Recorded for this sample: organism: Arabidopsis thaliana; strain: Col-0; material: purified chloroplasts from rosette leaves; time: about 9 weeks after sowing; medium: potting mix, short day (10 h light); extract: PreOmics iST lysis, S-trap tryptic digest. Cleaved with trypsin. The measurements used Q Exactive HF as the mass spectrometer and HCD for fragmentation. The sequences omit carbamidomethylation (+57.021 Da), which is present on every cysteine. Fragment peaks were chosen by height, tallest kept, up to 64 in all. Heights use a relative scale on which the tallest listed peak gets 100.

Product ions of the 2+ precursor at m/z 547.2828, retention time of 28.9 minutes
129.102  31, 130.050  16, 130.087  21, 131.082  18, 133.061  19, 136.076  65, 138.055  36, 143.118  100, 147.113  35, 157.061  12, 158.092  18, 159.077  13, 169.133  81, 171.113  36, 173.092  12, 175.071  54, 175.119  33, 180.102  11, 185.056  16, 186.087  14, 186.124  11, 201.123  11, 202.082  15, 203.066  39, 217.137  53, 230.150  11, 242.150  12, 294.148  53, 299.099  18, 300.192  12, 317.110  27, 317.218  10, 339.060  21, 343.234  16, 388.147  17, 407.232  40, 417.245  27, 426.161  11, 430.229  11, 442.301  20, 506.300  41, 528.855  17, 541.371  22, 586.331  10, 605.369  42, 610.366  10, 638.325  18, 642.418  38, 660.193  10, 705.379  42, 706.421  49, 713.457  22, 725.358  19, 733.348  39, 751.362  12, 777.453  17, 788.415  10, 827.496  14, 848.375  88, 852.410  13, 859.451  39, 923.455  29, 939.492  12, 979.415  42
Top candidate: DSNATVVLM[Oxidation]K
ID confidence: 99%
Chemical formula: C45H80N12O17S
Calculated mass: 1092.5485 Da
Backbone bonds with an ion: 8 of 9
Neutral mass: 1092.551 Da
Order not fixed by the main ion series: D1-S2
Identified fragments:
175.071	a2
294.148	y2
706.421	y6
605.369	y5
506.300	y4
407.232	y3
203.066	b2
642.418	y6-CH4SO
147.113	y1
129.102	y1-H2O
317.110	b3
541.371	y5-CH4SO
713.457	y7-CH4SO
130.087	y1-NH3
442.301	y4-CH4SO
299.099	b3-H2O
388.147	b4
777.453	y7
185.056	b2-H2O
343.234	y3-CH4SO
827.496	y8-CH4SO
300.192	internal-TVV
230.150	y2-CH4SO